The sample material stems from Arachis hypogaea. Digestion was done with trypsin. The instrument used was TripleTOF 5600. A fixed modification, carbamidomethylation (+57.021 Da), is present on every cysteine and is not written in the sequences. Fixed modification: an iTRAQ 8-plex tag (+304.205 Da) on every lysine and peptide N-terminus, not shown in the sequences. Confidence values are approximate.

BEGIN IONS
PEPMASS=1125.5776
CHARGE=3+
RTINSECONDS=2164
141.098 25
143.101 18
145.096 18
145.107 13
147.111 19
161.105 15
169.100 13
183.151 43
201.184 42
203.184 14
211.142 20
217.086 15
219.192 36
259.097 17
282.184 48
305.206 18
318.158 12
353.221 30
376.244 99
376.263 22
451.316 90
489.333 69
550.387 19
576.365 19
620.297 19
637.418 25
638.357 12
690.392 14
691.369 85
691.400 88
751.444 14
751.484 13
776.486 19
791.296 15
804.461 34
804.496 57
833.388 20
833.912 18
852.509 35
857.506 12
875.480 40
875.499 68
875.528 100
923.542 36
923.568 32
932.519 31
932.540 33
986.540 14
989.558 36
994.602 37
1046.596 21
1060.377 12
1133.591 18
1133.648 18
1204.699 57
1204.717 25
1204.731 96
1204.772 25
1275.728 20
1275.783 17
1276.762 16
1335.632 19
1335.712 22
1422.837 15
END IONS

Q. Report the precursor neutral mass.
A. The value is 3373.711 Da, the product of (m/z − 1.00728) and 3.

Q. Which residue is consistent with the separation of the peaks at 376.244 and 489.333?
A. The spacing comes out at 113.089. That corresponds to leucine or isoleucine (L/I), residue mass 113.084.

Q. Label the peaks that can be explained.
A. 282.184 = APL internal | 376.244 = b1+ | 451.316 = y1+ | 489.333 = b2+ | 550.387 = y2+ | 576.365 = b3+ | 637.418 = y3+ | 691.400 = b4+ | 852.509 = y5+ | 857.506 = b6-H2O+ | 875.528 = b6+ | 923.542 = y6+ | 932.540 = b7+ | 989.558 = b8+ | 994.602 = y7+ | 1046.596 = b9+ | 1133.591 = b10+ | 1204.717 = y9+ | 1422.837 = y11+

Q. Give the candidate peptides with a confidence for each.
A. ALSDLAGGGSSDSNEADTFAPLAATNSVK
Estimated probability: 99%